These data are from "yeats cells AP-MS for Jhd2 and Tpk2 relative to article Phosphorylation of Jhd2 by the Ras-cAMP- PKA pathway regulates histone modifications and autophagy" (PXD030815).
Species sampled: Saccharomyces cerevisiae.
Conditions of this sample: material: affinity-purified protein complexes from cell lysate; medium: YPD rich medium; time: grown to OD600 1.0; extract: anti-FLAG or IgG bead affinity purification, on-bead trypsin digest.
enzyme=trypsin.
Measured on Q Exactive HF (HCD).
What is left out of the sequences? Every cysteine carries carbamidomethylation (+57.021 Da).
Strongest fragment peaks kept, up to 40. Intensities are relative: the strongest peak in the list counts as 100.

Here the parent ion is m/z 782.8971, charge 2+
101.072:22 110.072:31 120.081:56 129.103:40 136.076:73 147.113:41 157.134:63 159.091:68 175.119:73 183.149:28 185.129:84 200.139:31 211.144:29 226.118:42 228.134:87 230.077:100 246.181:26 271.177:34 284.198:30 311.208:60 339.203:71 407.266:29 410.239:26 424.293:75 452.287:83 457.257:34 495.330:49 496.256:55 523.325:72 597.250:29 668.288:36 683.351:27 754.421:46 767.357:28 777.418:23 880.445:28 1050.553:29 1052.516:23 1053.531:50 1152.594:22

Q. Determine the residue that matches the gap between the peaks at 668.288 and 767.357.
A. Observed difference: 99.069. Matching residue: valine (V). Residue mass: 99.068.

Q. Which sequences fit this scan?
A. DNLTAGIIVAGYDDK
How sure: 0.99

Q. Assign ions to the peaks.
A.
mz,ion
129.103,y1-H2O
136.076,imm(Y)
147.113,y1
230.077,b2
597.250,y5
668.288,y6
767.357,y7
880.445,y8
1050.553,y10

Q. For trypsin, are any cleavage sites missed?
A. No missed cleavages.

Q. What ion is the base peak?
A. The peak at m/z 230.077 is assigned to b2, which represents the first 2 residues (DN), charge 1+.